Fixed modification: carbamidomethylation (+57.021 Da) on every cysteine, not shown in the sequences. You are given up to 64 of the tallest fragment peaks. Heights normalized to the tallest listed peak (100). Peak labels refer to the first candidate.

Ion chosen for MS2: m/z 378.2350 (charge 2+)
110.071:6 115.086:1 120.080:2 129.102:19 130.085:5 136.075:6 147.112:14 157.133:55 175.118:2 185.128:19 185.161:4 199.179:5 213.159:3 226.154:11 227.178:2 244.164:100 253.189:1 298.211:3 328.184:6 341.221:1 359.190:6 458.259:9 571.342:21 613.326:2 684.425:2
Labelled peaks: 129.102 is y1-H2O | 130.085 is y1-NH3 | 147.112 is y1 | 157.133 is a2 | 185.128 is b2 | 213.159 is int. IV | 226.154 is y2-H2O | 244.164 is y2 | 298.211 is b3 | 328.184 is int. IVD | 359.190 is y3 | 458.259 is y4 | 571.342 is y5 | 684.425 is y6
Interpretation: ALIVDPK - 99%
Calculated mass: 754.4589 Da
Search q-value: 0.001
Measured neutral mass: 754.455 Da

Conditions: The peptides result from digestion with trypsin. How were the spectra acquired? On Orbitrap Exploris 480, using HCD.